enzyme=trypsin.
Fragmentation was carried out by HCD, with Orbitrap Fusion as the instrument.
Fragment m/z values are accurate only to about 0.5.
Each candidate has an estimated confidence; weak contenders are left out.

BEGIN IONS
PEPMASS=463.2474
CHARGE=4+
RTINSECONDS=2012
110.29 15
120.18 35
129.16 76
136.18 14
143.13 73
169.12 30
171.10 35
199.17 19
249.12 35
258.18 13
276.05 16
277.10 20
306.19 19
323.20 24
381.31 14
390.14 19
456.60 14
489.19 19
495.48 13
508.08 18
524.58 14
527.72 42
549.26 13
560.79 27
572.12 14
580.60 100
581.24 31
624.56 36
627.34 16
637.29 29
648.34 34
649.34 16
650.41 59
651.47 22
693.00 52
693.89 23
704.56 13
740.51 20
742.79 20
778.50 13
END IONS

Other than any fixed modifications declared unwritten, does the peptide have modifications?
The answer is no.

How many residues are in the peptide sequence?
Residues: 17.

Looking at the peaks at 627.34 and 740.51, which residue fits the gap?
They sit 113.17 apart, and that matches leucine or isoleucine (L/I) (residue mass 113.08).

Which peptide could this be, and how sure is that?
AVVPVHGEALHLDEHAR - confident, 99%

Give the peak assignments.
  110.29 imm H
  143.13 a2
  171.10 b2
  527.72 y14^3
  560.79 y15^3
  624.56 y11^2
  627.34 y5
  693.00 y12^2
  740.51 y6
  742.79 y13^2

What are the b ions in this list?
b2.

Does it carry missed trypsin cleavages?
The peptide contains none.